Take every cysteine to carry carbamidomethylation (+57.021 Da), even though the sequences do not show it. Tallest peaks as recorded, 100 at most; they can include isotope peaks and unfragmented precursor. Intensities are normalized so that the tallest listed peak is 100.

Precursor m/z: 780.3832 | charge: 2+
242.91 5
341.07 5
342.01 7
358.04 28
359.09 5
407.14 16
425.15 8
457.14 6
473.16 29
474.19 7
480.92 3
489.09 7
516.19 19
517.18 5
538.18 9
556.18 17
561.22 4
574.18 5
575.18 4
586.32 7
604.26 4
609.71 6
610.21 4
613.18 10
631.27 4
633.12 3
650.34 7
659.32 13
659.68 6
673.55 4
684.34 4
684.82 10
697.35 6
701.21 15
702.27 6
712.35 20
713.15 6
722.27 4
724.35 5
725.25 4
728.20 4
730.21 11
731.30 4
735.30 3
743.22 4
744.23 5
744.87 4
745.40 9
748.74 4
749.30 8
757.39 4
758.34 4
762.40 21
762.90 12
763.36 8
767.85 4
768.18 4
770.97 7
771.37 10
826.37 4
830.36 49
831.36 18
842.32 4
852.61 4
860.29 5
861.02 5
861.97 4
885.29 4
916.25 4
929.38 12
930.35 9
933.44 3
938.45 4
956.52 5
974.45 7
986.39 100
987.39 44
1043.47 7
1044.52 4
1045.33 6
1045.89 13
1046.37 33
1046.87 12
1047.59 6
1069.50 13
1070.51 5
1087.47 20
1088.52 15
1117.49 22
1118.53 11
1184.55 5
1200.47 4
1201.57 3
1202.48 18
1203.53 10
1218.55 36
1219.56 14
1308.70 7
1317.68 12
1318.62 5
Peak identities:
358.04 → y3
473.16 → y4
586.32 → y5
701.21 → y6
830.36 → y7
929.38 → y8
986.39 → y9
1117.49 → y10
1218.55 → y11
609.71 → y11++
1317.68 → y12
659.32 → y12++
574.18 → b5
631.27 → b6
730.21 → b7
974.45 → b9
1087.47 → b10
1202.48 → b11
341.07 → y3-NH3
684.34 → y6-NH3
1200.47 → y11-H2O
425.15 → b4-H2O
556.18 → b5-H2O
613.18 → b6-H2O
712.35 → b7-H2O
1069.50 → b10-H2O
1184.55 → b11-H2O
771.37 → p-H2O++
359.09 → y3 13C
474.19 → y4 13C
731.30 → b7 13C
831.36 → y7 13C
930.35 → y8 13C
987.39 → y9 13C
1070.51 → b10-H2O 13C
1088.52 → b10 13C
1118.53 → y10 13C
1203.53 → b11 13C
1219.56 → y11 13C
1318.62 → y12 13C
First choice: EIVTMGVEDIDPNK
Posterior probability: 0.99
Mods: none | Chemical formula: C66H110N16O25S | Theoretical neutral mass: 1558.7549 Da | Mass error: -1.9 ppm

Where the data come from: Source organism: Rhizobium cf. leguminosarum. The study examines how Rhizobium leguminosarum metabolises sulfoquinovose by comparing whole-cell proteomes of cultures grown with and without sulfoquinovose. Five biological replicates per growth condition were analysed by label-free quantification. Conditions of this sample: material: whole cell lysate; treatment: sulfoquinovose. Digestion was done with trypsin. Acquired on LTQ Orbitrap Elite with CID. Expect fragment mass errors of up to 0.5 m/z.